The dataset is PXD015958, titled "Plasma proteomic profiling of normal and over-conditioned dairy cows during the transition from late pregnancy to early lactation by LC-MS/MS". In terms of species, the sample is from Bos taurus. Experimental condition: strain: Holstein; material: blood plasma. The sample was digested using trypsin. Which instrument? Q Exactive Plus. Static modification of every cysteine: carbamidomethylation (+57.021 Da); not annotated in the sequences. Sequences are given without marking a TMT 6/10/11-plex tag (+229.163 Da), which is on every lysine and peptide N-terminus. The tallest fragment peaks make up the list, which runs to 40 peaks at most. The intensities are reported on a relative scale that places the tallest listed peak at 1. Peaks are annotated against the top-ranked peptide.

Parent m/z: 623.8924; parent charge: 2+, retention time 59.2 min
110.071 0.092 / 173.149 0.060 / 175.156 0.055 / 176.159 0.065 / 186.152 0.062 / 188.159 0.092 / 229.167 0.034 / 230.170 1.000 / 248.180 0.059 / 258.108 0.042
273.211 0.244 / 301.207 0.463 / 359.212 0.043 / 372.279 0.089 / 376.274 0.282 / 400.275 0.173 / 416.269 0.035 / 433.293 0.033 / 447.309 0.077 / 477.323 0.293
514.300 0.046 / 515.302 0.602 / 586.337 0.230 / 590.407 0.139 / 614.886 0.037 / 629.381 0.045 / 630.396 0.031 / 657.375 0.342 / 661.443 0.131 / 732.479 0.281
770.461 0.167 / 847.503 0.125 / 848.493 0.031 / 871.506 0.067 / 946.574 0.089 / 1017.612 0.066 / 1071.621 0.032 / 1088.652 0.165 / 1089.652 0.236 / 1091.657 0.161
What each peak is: 230.170 (whole tag), 515.302 (b3), 301.207 (b1), 657.375 (b5), 477.323 (y2), 376.274 (y1), 732.479 (y5), 273.211 (a1), 586.337 (b4), 400.275 (b2), 770.461 (b6), 590.407 (y3), 661.443 (y4), 847.503 (y6), 946.574 (y7), 372.279 (a2), 871.506 (b7), 629.381 (a5), 258.108 (DAA internal), 614.886 (p-H2O^2)
Peptide matches:
  AVDAALTK, 99%
Precursor mass error: +0.3 ppm; Share of listed intensity explained: 77%; Cleavages seen: 7 of 7